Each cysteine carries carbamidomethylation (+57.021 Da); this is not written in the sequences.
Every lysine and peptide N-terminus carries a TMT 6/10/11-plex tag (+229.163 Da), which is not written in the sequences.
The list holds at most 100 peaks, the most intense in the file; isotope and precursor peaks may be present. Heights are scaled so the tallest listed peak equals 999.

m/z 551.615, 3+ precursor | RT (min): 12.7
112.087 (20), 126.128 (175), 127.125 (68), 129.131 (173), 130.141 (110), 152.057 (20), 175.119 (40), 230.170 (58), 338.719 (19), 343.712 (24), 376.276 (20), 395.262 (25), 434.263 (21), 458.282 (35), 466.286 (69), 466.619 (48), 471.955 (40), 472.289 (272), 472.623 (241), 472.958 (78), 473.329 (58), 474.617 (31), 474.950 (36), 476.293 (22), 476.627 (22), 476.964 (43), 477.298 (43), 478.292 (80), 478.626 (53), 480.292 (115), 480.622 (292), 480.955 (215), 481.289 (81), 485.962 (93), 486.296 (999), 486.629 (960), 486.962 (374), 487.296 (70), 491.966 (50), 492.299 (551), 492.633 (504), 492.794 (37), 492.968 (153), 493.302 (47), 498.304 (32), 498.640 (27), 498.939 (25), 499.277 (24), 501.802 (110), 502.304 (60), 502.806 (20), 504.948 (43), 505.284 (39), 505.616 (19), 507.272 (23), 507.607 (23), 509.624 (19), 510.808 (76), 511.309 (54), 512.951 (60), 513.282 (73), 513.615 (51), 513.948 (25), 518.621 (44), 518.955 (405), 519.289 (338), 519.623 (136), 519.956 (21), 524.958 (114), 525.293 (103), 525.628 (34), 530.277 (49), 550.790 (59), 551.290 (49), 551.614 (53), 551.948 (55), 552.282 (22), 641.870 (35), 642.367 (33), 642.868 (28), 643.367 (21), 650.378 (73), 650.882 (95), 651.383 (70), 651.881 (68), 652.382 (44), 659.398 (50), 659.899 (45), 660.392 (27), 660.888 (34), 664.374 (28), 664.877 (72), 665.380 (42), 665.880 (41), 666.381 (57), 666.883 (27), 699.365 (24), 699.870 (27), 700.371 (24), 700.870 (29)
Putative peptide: SRS(+79.97)GS(+79.97)IKGSR
Match confidence: 45%
Not ruled out: S(+79.97)RSGS(+79.97)IKGSR (45%)
Source protein: Serine/arginine-rich splicing factor 7 (SRSF7, Q16629) | Location: 179-188 | Neutral mass: 1651.823 Da
Fragment matches (first sequence): 518.955 = precursor-H3PO4^3 | 519.289 = precursor-H3PO4^3 13C | 126.128 = tag reporter | 129.131 = tag reporter | 519.623 = precursor-H3PO4^3 13C2 | 130.141 = tag reporter | 127.125 = tag reporter | 230.170 = intact tag | 551.948 = precursor^3 13C | 551.614 = precursor^3 | 175.119 = y1 | 458.282 = y7-H3PO4^2 | 395.262 = y5^2 | 507.272 = y7^2 | 552.282 = precursor^3 13C2 | 519.956 = precursor-H3PO4^3 13C3 | 112.087 = Imm-R-NH3 | 338.719 = y4^2

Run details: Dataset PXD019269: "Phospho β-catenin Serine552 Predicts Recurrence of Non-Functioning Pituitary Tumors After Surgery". Organism(s): Homo sapiens. Experimental condition: material: pituitary tumour tissue; clinical group: non-functioning pituitary tumour; extract: TiO2 phosphopeptide enrichment; tmt channels: non-invasive/non-recurrent (126), invasive (127, 129), recurrent (130); fraction: bRPLC fraction 11. Digestion: trypsin. Instrument used: LTQ Orbitrap. Fragmentation used: HCD.